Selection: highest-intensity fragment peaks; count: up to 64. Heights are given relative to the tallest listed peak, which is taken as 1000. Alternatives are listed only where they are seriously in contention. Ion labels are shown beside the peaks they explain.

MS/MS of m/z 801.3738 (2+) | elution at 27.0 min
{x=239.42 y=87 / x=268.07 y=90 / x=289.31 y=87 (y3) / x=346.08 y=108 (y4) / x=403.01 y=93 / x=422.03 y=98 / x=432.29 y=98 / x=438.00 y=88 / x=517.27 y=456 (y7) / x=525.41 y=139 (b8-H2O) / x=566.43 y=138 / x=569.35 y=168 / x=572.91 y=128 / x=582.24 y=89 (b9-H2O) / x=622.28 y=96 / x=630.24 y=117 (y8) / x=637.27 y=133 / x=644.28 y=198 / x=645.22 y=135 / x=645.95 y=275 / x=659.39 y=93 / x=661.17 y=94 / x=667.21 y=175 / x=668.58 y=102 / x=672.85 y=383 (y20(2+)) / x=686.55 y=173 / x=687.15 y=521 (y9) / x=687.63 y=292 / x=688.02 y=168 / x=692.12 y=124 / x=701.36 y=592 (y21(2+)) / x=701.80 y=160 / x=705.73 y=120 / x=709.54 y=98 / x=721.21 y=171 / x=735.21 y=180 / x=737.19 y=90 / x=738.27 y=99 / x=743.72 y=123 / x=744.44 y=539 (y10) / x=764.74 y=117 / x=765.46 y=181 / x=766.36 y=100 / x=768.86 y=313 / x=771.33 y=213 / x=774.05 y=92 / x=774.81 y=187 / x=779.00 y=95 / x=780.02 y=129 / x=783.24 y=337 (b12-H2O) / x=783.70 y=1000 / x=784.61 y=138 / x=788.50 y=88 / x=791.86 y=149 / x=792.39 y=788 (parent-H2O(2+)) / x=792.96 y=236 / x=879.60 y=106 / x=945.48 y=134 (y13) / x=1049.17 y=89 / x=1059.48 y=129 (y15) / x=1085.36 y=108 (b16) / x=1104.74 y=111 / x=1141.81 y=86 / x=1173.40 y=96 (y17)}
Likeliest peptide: SLGGGGGGGGGSGGGIGGGGGGR (99%)
Modifications: none; Molecular formula: C60H100N26O26; Mass error: +1.8 ppm; Taxon: Arabidopsis thaliana; Residues whose order the peaks leave open: S1-L2, G11-G13, G21-R23

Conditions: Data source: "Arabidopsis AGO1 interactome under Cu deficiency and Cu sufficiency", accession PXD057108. The sample was sourced from Arabidopsis thaliana. Conditions of this sample: strain: Col-0; material: seedlings; time: 12 days growth; extract: Strep-Tactin affinity purification of TST-AGO1 complexes. The proteins had been digested by trypsin. Fragmentation was carried out by CID, with Orbitrap Fusion as the instrument. Fragment tolerance: 0.5 m/z.